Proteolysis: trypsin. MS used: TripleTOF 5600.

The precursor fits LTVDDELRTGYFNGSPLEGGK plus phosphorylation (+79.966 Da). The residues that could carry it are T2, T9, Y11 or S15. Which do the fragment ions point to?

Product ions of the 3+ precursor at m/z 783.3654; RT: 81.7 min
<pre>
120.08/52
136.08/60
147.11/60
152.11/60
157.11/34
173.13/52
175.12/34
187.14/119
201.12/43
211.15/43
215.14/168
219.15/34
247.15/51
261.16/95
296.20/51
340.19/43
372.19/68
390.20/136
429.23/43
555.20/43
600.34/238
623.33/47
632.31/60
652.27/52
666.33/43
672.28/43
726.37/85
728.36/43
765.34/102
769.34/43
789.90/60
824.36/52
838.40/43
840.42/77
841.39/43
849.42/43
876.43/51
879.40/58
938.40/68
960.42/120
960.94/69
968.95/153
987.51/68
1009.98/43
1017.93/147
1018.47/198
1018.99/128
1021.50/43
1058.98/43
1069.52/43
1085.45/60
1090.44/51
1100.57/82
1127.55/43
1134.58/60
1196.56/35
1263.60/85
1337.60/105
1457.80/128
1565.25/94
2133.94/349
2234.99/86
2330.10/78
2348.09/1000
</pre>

y9 at 938.40, y10 at 1085.45 and b11 at 1263.60 will fit S15 but will not fit Y11. What is seen for y9 at 938.40, b10 at 1100.57 and b11 at 1263.60 fits S15 and does not fit T9. It is S15, and not T2, that fits b2 at 215.14, y18(2+) at 1017.93 and y19 at 2133.94. It sits on S15: LTVDDELRTGYFNGS(ph)PLEGGK.

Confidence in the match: 0.99
Explained peaks: 147.11 (y1), 261.16 (y3), 390.20 (y4), 600.34 (y6), 824.36 (y8), 938.40 (y9), 1085.45 (y10), 838.40 (y15(2+)), 960.42 (y17(2+)), 1017.93 (y18(2+)), 2133.94 (y19), 2234.99 (y20), 215.14 (b2), 429.23 (b4), 1100.57 (b10), 1263.60 (b11), 632.31 (b11(2+)), 372.19 (y4-H2O), 726.37 (y8-H3PO4), 840.42 (y9-H3PO4), 987.51 (y10-H3PO4), 968.95 (y18-H3PO4(2+)), 1058.98 (y19-NH3(2+)), 296.20 (b3-H2O), 187.14 (a2), 2348.09 (precursor), 211.15 (PL internal), 340.19 (PLE internal), 120.08 (immonium F), 136.08 (immonium Y)